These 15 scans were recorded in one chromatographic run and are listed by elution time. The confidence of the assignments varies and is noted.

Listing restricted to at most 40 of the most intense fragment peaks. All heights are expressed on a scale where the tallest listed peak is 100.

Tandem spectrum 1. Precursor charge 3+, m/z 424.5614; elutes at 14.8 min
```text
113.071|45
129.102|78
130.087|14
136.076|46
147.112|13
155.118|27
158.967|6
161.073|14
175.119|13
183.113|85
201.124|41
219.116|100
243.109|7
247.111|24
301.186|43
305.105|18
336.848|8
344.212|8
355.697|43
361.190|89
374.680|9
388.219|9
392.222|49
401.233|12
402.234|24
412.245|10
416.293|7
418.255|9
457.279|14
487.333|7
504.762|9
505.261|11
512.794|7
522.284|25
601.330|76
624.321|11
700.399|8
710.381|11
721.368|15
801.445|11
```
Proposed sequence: EVNQNAEALKR, probability 0.75
Fragment matches: y1 = 175.12, y3 = 416.29, y4 = 487.33, y6^2+ = 344.21, y7 = 801.45, y7^2+ = 401.23, y9^2+ = 522.28, y7-H2O^2+ = 392.22, a2 = 201.12

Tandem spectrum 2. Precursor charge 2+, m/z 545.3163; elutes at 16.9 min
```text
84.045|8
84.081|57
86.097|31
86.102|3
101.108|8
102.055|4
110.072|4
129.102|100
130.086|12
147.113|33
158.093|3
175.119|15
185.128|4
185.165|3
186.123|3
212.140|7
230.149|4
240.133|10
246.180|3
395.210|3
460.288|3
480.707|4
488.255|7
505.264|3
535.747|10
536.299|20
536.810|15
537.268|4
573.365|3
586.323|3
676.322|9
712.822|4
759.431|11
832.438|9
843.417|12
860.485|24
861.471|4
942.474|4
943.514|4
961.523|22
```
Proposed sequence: KTTGEIVSVR, probability 0.95
Formula: C46H84N14O16
Matched intensity: 49%
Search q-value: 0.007
From protein: Large ribosomal subunit protein eL20 (PSYICH_LOCUS14733, A0A9P0D837)
Fragment matches: y1 = 175.12, y4 = 460.29, y5 = 573.37, y7 = 759.43, y8 = 860.49, y9 = 961.52, b2 = 230.15, y1-NH3 = 158.09, y9-H2O = 943.51, b2-H2O = 212.14, a1 = 101.11, precursor-H2O^2+ = 536.30, precursor-NH3^2+ = 536.81, imm(E-H2O) = 84.05, imm(K-NH3) = 84.08, imm(L/I) = 86.10, imm(E) = 102.06

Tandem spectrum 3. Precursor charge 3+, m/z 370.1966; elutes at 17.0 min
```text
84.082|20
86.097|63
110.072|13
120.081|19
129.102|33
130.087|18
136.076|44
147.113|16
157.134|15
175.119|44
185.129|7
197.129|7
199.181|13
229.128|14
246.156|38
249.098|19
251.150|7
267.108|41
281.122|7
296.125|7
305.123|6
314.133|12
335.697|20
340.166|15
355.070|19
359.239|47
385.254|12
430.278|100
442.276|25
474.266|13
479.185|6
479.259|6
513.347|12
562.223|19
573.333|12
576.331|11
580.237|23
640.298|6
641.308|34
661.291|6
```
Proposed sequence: EHPDTVALAR, probability 0.99
Formula: C47H77N15O16
Matched intensity: 56%
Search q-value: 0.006
From protein: long-chain-fatty-acid--CoA ligase (PSYICH_LOCUS13711, A0A9P0D114)
Fragment matches: y1 = 175.12, y2 = 246.16, y3 = 359.24, y4 = 430.28, b2 = 267.11, b4 = 479.19, b5 = 580.24, y2-NH3 = 229.13, b2-H2O = 249.10, b5-H2O = 562.22, b6-H2O = 661.29, int AL-CO = 157.13, int AL = 185.13, int PDT-H2O = 296.13, int PDT = 314.13, imm(L/I) = 86.10, imm(H) = 110.07

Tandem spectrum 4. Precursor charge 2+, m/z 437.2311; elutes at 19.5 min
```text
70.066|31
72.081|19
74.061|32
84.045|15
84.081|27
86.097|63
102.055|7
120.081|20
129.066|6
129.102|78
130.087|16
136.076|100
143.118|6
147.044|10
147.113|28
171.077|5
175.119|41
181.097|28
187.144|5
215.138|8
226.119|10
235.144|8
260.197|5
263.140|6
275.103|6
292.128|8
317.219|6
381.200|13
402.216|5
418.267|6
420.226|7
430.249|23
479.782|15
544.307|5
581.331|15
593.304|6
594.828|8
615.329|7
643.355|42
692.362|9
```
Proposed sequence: unknown

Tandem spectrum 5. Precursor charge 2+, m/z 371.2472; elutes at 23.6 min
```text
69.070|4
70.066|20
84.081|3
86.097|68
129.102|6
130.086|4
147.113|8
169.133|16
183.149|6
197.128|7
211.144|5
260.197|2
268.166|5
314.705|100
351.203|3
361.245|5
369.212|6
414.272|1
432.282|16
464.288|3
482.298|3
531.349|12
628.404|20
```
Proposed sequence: IPVATLK, probability 0.95
Formula: C35H64N8O9
Matched intensity: 98%
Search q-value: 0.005
From protein: Nucleoplasmin core domain-containing protein (PSYICH_LOCUS2495, A0A9P0G814)
Fragment matches: y1 = 147.11, y2 = 260.20, y3 = 361.25, y4 = 432.28, y5 = 531.35, y6 = 628.40, y6^2+ = 314.71, b2 = 211.14, b5 = 482.30, y1-H2O = 129.10, y1-NH3 = 130.09, y4-H2O = 414.27, b5-H2O = 464.29, a2 = 183.15, int PV-CO = 169.13, int PV = 197.13, int PVA = 268.17, int PVAT = 369.21, imm(P) = 70.07, imm(K-NH3) = 84.08, imm(L/I) = 86.10

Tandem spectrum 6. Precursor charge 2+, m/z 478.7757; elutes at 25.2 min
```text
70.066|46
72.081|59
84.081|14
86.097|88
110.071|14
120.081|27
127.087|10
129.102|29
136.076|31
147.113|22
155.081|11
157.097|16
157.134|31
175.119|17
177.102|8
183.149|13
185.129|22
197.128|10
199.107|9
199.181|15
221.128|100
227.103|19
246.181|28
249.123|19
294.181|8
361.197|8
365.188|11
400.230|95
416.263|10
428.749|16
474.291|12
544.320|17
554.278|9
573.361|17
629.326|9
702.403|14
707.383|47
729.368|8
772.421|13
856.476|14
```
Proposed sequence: unidentified

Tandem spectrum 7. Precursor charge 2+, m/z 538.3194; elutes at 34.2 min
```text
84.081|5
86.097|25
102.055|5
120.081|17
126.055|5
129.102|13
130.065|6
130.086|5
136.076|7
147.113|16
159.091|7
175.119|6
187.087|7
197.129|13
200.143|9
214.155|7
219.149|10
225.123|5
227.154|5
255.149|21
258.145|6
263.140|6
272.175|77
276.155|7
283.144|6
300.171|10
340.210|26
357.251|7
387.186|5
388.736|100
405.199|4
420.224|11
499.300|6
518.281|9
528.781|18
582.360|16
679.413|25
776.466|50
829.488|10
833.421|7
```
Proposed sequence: WIPPPQPIK, probability 0.85
Formula: C54H82N12O11
Matched intensity: 65%
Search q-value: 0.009
From protein: Tropomodulin (PSYICH_LOCUS10988, A0A9P0GF19)
Fragment matches: y1 = 147.11, y3 = 357.25, y5 = 582.36, y6 = 679.41, y6^2+ = 340.21, y7 = 776.47, y7^2+ = 388.74, b2 = 300.17, y1-H2O = 129.10, y1-NH3 = 130.09, a2 = 272.18, int PPPQ = 420.22, imm(K-NH3) = 84.08, imm(L/I) = 86.10, imm(W) = 159.09

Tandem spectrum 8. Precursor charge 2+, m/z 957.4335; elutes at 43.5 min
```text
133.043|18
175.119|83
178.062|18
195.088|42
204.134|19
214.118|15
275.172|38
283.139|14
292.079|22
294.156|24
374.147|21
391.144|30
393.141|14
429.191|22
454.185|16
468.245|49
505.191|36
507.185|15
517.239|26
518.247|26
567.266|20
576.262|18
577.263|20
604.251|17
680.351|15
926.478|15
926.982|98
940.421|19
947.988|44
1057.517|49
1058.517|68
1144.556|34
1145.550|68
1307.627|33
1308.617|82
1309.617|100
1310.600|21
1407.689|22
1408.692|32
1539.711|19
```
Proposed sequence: none found

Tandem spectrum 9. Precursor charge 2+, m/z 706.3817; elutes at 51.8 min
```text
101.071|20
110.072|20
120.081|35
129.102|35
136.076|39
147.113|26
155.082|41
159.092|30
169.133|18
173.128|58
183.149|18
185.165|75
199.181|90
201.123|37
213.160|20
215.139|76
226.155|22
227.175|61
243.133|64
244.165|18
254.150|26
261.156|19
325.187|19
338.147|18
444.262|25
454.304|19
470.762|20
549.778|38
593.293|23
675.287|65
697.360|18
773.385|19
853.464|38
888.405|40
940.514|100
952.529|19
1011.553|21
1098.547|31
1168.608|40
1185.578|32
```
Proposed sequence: GPVFAPPYEPLPK, probability 0.85; else LISPIDSGFTYAK, probability 0.05
The fragments do not clearly separate these candidates.
Formula: C70H102N14O17
Matched intensity: 32%
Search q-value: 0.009
From protein: DNA topoisomerase I (PSYICH_LOCUS5616, A0A9P0CJK7)
Fragment matches for the leading candidate: y1 = 147.11, y2 = 244.17, y4 = 454.30, y8 = 940.51, y8^2+ = 470.76, y9 = 1011.55, b2 = 155.08, b3 = 254.15, b11 = 1168.61, y1-H2O = 129.10, a3 = 226.16, int PPYEPL = 697.36, imm(F) = 120.08, imm(Y) = 136.08

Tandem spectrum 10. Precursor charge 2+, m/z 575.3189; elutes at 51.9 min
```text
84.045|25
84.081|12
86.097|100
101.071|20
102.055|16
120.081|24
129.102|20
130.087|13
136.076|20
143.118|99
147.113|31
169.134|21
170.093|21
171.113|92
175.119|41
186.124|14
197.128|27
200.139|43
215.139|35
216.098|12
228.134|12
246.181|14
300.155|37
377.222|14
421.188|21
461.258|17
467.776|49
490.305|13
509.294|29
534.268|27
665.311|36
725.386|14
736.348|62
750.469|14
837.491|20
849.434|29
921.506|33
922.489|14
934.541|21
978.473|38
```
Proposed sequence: GGTPSFIIMVK, probability 0.98
Formula: C53H88N12O14S
Matched intensity: 31%
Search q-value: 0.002
From protein: Cns1/TTC4 wheel domain-containing protein (PSYICH_LOCUS12354, A0A9P0D4D4)
Fragment matches: y1 = 147.11, y2 = 246.18, y3 = 377.22, y4 = 490.31, y7 = 837.49, y8 = 934.54, y8^2+ = 467.78, b3 = 216.10, y1-H2O = 129.10, y1-NH3 = 130.09, y9-H2O^2+ = 509.29, imm(K-NH3) = 84.08, imm(L/I) = 86.10, imm(F) = 120.08
Probable second peptide in the scan: AVELAMIMDR/2 at m/z 574.79, with b2 = 171.11, y1 = 175.12, b3 = 300.16, y3 = 421.19, y4 = 534.27, y5 = 665.31, y6 = 736.35, y7 = 849.43, y8 = 978.47

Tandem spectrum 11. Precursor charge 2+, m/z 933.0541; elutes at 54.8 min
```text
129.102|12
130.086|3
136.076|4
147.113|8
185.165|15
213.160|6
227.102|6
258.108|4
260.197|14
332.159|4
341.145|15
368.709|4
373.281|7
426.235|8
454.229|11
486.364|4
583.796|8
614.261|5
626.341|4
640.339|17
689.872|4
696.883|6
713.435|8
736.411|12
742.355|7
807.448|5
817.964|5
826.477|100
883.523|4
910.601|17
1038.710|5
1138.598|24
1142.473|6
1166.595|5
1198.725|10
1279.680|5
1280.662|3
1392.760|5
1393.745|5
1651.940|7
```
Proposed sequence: no reliable match

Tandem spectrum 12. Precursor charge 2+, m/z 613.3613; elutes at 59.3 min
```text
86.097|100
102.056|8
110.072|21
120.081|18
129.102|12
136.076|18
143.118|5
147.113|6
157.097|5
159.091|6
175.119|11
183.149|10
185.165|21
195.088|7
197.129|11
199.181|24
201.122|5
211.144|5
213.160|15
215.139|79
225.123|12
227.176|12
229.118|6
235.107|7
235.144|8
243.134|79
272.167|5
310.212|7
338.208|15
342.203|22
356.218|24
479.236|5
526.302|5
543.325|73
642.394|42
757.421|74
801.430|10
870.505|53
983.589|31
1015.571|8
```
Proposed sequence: none found

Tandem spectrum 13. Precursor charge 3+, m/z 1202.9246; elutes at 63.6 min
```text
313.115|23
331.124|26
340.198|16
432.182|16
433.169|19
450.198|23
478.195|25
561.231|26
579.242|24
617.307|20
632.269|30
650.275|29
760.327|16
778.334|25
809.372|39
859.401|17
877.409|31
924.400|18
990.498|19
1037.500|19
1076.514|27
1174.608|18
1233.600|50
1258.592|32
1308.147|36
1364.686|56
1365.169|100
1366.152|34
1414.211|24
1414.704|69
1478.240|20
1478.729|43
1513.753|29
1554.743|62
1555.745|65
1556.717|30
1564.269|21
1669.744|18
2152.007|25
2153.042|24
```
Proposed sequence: unknown

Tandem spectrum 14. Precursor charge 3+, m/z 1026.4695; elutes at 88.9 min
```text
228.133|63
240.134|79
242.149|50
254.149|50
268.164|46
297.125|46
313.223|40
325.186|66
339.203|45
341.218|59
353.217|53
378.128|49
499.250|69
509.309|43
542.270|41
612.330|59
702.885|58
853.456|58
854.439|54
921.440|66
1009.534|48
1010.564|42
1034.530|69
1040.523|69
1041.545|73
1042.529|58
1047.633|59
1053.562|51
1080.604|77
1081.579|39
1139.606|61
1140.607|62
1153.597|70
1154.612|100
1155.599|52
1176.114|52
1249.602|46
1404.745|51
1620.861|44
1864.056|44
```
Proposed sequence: no confident match

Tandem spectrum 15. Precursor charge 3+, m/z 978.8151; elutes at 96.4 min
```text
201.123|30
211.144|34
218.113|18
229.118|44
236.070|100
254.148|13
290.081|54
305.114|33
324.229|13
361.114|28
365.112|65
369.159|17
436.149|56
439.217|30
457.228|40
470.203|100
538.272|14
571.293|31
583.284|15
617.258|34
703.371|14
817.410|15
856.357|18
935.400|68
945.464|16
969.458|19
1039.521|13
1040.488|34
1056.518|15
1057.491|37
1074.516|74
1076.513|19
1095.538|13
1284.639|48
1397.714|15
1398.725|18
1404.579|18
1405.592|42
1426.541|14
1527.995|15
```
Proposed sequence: unassigned

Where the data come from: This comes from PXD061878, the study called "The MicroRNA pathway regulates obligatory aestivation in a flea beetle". The sample was obtained from Psylliodes chrysocephalus. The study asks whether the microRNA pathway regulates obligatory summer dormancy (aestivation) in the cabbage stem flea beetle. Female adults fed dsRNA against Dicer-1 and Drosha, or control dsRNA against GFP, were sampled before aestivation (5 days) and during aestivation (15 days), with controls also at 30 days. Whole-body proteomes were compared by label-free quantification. Cleaved with trypsin. Instrument = Q Exactive; fragmentation = HCD.